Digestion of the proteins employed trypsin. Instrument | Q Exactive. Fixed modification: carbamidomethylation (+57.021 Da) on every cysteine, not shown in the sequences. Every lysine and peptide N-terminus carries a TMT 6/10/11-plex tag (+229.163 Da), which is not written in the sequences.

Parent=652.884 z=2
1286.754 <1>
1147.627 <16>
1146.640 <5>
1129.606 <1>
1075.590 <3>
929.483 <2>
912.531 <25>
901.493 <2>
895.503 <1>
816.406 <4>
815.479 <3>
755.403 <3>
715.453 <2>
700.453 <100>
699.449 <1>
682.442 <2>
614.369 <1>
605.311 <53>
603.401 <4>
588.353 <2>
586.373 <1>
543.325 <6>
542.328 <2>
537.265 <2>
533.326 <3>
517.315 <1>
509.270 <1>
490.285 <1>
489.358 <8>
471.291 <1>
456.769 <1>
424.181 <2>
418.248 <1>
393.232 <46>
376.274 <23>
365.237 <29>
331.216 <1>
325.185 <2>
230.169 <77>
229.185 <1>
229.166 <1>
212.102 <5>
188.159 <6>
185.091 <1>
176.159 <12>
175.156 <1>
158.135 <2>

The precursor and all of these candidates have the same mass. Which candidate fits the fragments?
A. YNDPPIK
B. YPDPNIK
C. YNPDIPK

Answer: B, YPDPNIK. Ion matches (b and y): 7 for A, 12 for B and 5 for C.

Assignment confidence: firm, 99%
Labelled peaks: 212.10 [internal PN], 230.17 [tag ion], 325.19 [internal PNI], 365.24 [a(1)+], 376.27 [y(1)+], 393.23 [b(1)+], 424.18 [internal PDPN], 456.77 [y(6)++], 489.36 [y(2)+], 490.29 [b(2)+], 537.27 [internal PDPNI], 586.37 [y(3)-NH3+], 603.40 [y(3)+], 605.31 [b(3)+], 682.44 [y(4)-H2O+], 700.45 [y(4)+], 815.48 [y(5)+], 816.41 [b(5)+], 895.50 [y(6)-NH3+], 901.49 [a(6)+], 912.53 [y(6)+], 929.48 [b(6)+]